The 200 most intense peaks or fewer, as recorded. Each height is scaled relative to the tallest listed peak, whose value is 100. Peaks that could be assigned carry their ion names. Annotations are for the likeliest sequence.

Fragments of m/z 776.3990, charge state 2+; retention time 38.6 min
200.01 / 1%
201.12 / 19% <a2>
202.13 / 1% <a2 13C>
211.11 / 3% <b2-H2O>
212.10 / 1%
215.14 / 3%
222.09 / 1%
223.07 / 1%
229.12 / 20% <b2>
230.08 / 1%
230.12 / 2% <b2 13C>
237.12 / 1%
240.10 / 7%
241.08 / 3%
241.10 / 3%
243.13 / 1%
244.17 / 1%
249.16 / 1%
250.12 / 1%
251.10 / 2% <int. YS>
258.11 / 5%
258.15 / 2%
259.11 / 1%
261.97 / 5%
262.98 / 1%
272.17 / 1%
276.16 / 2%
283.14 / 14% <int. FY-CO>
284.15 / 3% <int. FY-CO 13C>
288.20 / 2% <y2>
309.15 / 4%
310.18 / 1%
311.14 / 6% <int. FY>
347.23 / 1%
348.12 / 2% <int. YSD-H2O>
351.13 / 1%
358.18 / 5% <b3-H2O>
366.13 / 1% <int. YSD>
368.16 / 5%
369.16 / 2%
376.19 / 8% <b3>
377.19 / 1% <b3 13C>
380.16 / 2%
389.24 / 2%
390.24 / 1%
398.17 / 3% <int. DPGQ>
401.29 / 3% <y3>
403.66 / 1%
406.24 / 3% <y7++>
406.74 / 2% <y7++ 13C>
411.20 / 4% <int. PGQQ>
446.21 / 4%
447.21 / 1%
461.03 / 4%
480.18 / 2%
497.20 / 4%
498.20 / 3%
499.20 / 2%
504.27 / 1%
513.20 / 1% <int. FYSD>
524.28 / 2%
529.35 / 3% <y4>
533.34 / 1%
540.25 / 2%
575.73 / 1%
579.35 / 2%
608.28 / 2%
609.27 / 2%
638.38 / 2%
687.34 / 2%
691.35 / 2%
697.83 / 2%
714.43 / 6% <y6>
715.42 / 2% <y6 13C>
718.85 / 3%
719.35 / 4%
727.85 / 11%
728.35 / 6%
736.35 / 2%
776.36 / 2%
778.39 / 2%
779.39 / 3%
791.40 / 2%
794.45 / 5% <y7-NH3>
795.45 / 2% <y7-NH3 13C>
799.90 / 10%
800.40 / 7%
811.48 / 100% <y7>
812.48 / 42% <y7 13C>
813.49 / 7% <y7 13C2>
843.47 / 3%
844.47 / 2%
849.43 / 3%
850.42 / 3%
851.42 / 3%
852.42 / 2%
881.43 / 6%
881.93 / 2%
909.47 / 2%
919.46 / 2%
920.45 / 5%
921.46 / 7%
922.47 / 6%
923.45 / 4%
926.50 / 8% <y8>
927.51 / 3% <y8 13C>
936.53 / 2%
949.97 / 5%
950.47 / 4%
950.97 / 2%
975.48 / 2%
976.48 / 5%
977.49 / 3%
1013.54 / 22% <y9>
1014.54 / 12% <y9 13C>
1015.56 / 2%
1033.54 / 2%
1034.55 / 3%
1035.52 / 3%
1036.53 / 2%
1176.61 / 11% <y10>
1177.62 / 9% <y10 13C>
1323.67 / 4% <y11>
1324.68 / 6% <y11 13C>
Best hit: EVFYSDPGQQIIR [99%]
Molecular formula: C70H106N18O22
Monoisotopic mass: 1550.7729 Da
Error: +6.8 ppm
Backbone bonds with an ion: 9 of 12
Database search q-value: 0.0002
Protein match: Uncharacterized protein LOC113517293 (LOC113517293, A0A6J1WY22)
Protein's organism: Galleria mellonella
Neutral mass: 1550.783 Da
Order taken from the database: E1-V2, G8-Q9, I12-R13

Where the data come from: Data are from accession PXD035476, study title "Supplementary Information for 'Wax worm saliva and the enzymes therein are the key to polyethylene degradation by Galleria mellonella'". Sample organism: Galleria mellonella. Sample details: material: saliva; time: larva; medium: beeswax. Digestion enzyme: trypsin. These spectra were measured on Q Exactive HF.